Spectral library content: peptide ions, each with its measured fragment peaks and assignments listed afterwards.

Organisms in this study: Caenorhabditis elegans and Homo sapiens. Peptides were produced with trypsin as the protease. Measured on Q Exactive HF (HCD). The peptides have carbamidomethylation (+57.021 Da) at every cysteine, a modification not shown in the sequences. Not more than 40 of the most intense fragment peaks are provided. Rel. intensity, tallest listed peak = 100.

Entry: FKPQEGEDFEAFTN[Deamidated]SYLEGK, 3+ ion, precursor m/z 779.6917
169.097	35
175.119	45
185.165	30
201.124	27
203.067	31
204.135	60 (y2)
226.119	42
233.130	52
235.107	28
261.127	63
276.170	28 (b2)
315.166	40 (y3-H2O)
333.178	37 (y3)
355.162	27 (int. PQE)
374.208	40
403.231	35
409.220	31
437.213	39
446.261	44 (y4)
480.222	60
516.313	25
541.222	26 (int. PQEGE)
551.259	70
656.249	53 (int. PQEGED)
664.368	49
666.287	25
696.358	48 (y6)
726.375	26
762.351	27
811.384	100 (y7)
836.931	29
878.438	38
886.453	27
912.435	97 (y8)
913.427	34
931.414	45 (b8)
932.388	27
1059.500	43 (y9)
1078.489	29 (b9)
1278.559	27 (b11)
Posterior probability: 0.99

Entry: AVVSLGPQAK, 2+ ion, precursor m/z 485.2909
70.066	18 (imm P)
72.081	100 (imm V)
74.061	6
84.045	11 (imm Q-NH3)
84.081	17 (imm K-NH3)
86.097	59 (imm L/I)
87.056	6
101.071	10 (imm Q)
102.055	10
104.053	13
110.072	29
120.081	26
129.102	28 (y1-H2O)
130.087	19 (y1-NH3)
136.076	16
143.118	66 (a2)
147.113	30 (y1)
158.093	5
159.113	7 (int. VS-CO)
169.098	12 (int. VS-H2O)
171.113	54 (b2)
175.119	16
187.108	11 (int. VS)
197.092	7
201.124	6 (y2-NH3)
207.113	15
213.033	17
214.119	11
226.119	9 (int. PQ)
294.181	10
365.220	9
370.228	5
378.725	6
443.262	12 (y4)
444.258	6
468.184	7
500.284	30 (y5)
613.367	12 (y6)
700.400	24 (y7)
799.474	15 (y8)
Posterior probability: 0.99

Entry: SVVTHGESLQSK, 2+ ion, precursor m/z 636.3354
101.071	20 (imm Q)
102.056	23 (imm E)
110.072	49 (imm H)
120.081	23
129.102	74 (y1-H2O)
130.086	40 (y1-NH3)
136.075	16
147.113	66 (y1)
159.113	76 (a2)
175.119	32
183.112	18 (int. VT-H2O)
185.055	14
187.108	100 (b2)
201.123	74 (int. VT)
204.134	15
211.108	15
217.081	11 (int. ES)
229.117	30
231.060	20
234.145	49 (y2)
239.113	20 (int. TH)
244.165	17
272.172	74
286.176	20 (b3)
345.175	13 (y3-NH3)
358.160	14
443.225	69 (y8^2)
449.232	13
493.750	46 (y9^2)
543.285	35 (y10^2)
562.315	14 (y5)
570.304	19
572.326	21
618.303	21
748.385	67 (y7)
797.371	14
885.443	41 (y8)
892.447	12 (b9-H2O)
895.394	16
986.490	33 (y9)
Posterior probability: 0.99

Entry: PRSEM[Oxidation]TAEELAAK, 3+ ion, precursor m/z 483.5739
101.071	21
102.055	42 (imm E)
102.092	24
110.072	93
120.081	42
129.066	18
129.102	96 (y1-H2O)
130.087	75 (y1-NH3)
136.076	38
141.103	20
143.118	17
147.113	100 (y1)
155.081	20 (int. TA-H2O)
169.097	16
173.092	17 (int. TA)
175.119	34
182.154	19
185.165	22
186.087	25
187.107	18
215.139	16
218.150	46 (y2)
235.621	16 (b4^2)
244.166	24
259.093	19 (int. EE)
289.187	38 (y3)
309.139	44 (b5^2)
318.658	18
327.663	19
350.657	46 (b6-H2O^2)
354.170	19
372.179	34 (int. EEL)
374.708	23
402.271	19 (y4)
470.234	43 (b4)
531.317	19 (y5)
571.288	16
617.270	18 (b5)
660.357	45 (y6)
731.399	23 (y7)
Posterior probability: 0.99